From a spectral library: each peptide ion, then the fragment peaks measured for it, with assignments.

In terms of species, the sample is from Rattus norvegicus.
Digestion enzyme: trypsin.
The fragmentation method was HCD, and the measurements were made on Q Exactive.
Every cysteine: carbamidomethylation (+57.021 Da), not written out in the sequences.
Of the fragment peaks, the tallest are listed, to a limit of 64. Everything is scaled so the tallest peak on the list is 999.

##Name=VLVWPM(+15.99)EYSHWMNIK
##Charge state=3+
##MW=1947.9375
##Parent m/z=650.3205
143.118 ... 35,
147.113 ... 162 "y1",
153.102 ... 55,
159.077 ... 32,
159.092 ... 421 "Imm-W",
169.098 ... 28,
170.061 ... 95,
175.119 ... 36,
181.098 ... 88,
185.165 ... 999 "a2",
187.088 ... 99,
199.180 ... 45,
213.087 ... 30,
213.160 ... 904 "b2",
213.183 ... 39,
227.176 ... 32,
235.119 ... 40,
245.095 ... 133 "PM(+15.99) internal",
258.162 ... 171 "VW-CO internal",
260.197 ... 82 "y2",
267.207 ... 27,
286.155 ... 175 "VW internal",
300.807 ... 55,
310.142 ... 35,
312.228 ... 140 "b3",
328.113 ... 32,
354.220 ... 27,
374.138 ... 76 "PM(+15.99)E internal",
374.242 ... 65 "y3",
399.237 ... 35 "LVW internal",
476.222 ... 52,
498.306 ... 35 "b4",
505.280 ... 63 "y4",
596.731 ... 64,
653.276 ... 42,
659.347 ... 43,
660.347 ... 46,
677.804 ... 30 "y10++",
678.301 ... 41 "y10++ isotope",
691.354 ... 80 "y5",
694.327 ... 162 "y11-CH4SO++",
707.355 ... 44,
708.334 ... 32,
726.327 ... 254 "y11++",
732.417 ... 40,
761.294 ... 39 "PM(+15.99)EYSH internal",
783.368 ... 52,
787.379 ... 29,
787.864 ... 38,
819.358 ... 52 "y12++",
819.872 ... 32,
828.413 ... 47 "y6",
896.459 ... 34,
915.447 ... 64 "y7",
1078.500 ... 75 "y8",
1086.507 ... 42,
1128.455 ... 27,
1192.460 ... 38,
1207.558 ... 102 "y9",
1208.539 ... 67,
1290.587 ... 46 "y10-CH4SO",
1387.636 ... 94,
1430.499 ... 28,
1451.645 ... 100 "y11"
$$$$
Confidence: strong
Close rivals: VLVWPM(+15.99)EYSHWMNLK, very weak

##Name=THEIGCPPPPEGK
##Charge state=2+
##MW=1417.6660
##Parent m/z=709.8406
166.061 ... 177,
175.118 ... 119,
176.211 ... 107,
186.122 ... 112 "y2-H2O",
195.088 ... 261,
204.134 ... 192 "y2",
211.119 ... 104 "a2",
213.519 ... 118,
239.114 ... 999 "b2",
243.882 ... 91,
244.093 ... 116,
267.109 ... 117 "HE internal",
283.245 ... 92,
300.799 ... 149,
359.119 ... 191,
368.158 ... 727 "b3",
411.220 ... 103,
527.283 ... 301 "y5",
538.264 ... 128 "b5",
624.334 ... 185 "y6",
698.302 ... 204 "b6",
721.385 ... 869 "y7",
831.408 ... 164,
938.436 ... 268 "y9",
1051.504 ... 233 "y10",
1128.312 ... 109,
1180.554 ... 321 "y11"
$$$$
Confidence: very strong

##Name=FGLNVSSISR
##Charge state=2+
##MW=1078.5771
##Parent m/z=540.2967
143.118 ... 105 "GL-CO internal",
147.112 ... 166,
157.133 ... 59,
158.093 ... 76 "y1-NH3",
159.076 ... 59,
159.091 ... 122,
169.133 ... 63,
171.113 ... 82 "GL internal",
173.129 ... 68 "SI-CO internal",
175.119 ... 293 "y1",
177.102 ... 130 "a2",
183.114 ... 54 "SI-H2O internal",
183.150 ... 128,
185.056 ... 87,
186.123 ... 88 "NV-CO internal",
193.098 ... 72,
197.129 ... 103,
201.124 ... 121 "SI internal",
202.082 ... 60,
205.097 ... 364 "b2",
212.413 ... 110,
214.119 ... 64 "NV internal",
218.150 ... 63,
228.135 ... 149 "LN internal",
230.077 ... 211,
243.077 ... 100,
244.165 ... 57,
245.125 ... 96 "y2-NH3",
251.150 ... 55,
262.151 ... 126 "y2",
274.118 ... 72,
285.157 ... 102 "GLN internal",
288.205 ... 62,
292.130 ... 55,
300.789 ... 90,
300.823 ... 62,
318.182 ... 63 "b3",
326.171 ... 65,
335.150 ... 80,
387.202 ... 128,
432.224 ... 89 "b4",
441.214 ... 62,
462.269 ... 214 "y4",
486.271 ... 67,
496.256 ... 52,
503.293 ... 52,
504.273 ... 87,
527.354 ... 127,
531.279 ... 80,
549.299 ... 999 "y5",
642.377 ... 128,
648.369 ... 443 "y6",
649.365 ... 170,
736.352 ... 76,
745.383 ... 70 "y7-NH3",
755.464 ... 79,
762.411 ... 662 "y7",
773.379 ... 85,
821.472 ... 100,
837.424 ... 64,
852.525 ... 100,
875.492 ... 107 "y8",
915.483 ... 66 "y9-NH3",
932.514 ... 282 "y9"
$$$$
Confidence: very strong